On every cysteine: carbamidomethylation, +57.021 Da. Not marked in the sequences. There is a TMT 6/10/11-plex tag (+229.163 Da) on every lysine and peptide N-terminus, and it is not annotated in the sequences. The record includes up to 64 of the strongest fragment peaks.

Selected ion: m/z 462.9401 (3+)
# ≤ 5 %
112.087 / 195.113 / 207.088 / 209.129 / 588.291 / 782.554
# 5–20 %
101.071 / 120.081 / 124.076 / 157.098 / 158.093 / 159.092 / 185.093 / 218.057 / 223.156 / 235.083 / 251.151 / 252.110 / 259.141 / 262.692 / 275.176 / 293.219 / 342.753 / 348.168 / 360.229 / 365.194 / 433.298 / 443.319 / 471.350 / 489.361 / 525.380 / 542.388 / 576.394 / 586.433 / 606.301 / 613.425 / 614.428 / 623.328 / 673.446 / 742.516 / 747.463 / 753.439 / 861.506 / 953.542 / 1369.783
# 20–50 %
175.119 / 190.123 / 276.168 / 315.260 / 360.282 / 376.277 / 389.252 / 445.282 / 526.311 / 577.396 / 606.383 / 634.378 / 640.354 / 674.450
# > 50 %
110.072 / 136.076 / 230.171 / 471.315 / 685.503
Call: IQYLNHITR - 99%
Calculated mass: 1385.7982 Da
Error: +0.2 ppm
Intensity explained: 54%
Bond coverage: 7 of 8
Source protein: E3 ubiquitin-protein ligase SMURF2 (SMURF2, Q9HAU4)
Protein positions: 173-181
Organism: Homo sapiens
Ions assigned: 101.071: imm Q, 110.072: imm H, 112.087: imm R-NH3, 136.076: imm Y, 158.093: y1-NH3, 175.119: y1, 223.156: int HI-CO, 230.171: cleaved tag, 251.151: int HI, 252.110: int NH, 259.141: y2-NH3, 276.168: y2, 315.260: a1, 365.194: int LNH, 389.252: y3, 443.319: a2, 471.315: b2, 526.311: y4, 606.383: a3, 623.328: y5-NH3, 634.378: b3, 640.354: y5, 747.463: b4, 753.439: y6, 861.506: b5

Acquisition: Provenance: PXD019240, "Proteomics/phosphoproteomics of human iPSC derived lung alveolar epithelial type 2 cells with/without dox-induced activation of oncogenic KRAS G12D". Sample origin: Homo sapiens. The protease here was trypsin. MS/MS acquired on Q Exactive HF-X. Where isotope peaks gave a fragment's charge, it was converted to its singly charged m/z.